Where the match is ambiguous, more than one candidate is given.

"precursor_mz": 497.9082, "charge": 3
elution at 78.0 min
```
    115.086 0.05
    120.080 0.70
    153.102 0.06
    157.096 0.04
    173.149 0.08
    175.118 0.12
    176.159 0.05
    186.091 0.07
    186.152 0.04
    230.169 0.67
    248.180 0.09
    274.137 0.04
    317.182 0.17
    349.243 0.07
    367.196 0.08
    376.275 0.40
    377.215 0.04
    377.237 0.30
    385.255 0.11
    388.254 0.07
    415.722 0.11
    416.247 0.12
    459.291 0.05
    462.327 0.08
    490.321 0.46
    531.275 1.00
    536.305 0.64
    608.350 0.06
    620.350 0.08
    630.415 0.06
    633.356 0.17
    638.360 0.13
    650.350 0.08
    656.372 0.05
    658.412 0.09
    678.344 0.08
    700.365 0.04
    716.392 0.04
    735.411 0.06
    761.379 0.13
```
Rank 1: [+229.1629]-WDFT[+79.9663]PC[+57.0215]K[+229.1629] [99%]
Modifications: a TMT 6/10/11-plex tag on the N-terminus, phosphorylation on T4, carbamidomethylation on C6 and a TMT 6/10/11-plex tag on K7
Theoretical neutral mass: 1490.7035 Da
Error: -0.5 ppm
Matched intensity: 63%
Protein: V-type proton ATPase catalytic subunit A (ATP6V1A, P38606)
Position in protein: 133-139
Protein's organism: Homo sapiens
Identified fragments: 531.275 (b2), 120.080 (imm. F), 230.169 (intact tag), 536.305 (y2), 376.275 (y1), 633.356 (y3), 317.182 (y3(2+)), 761.379 (b4-H3PO4), 416.247 (b1), 678.344 (b3), 650.350 (a3), 388.254 (a1), 716.392 (y4-H3PO4)

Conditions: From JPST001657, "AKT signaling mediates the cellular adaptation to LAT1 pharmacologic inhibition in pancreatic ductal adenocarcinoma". In terms of species, the sample is from Homo sapiens. Digestion was done with trypsin. MS/MS acquired on Q Exactive.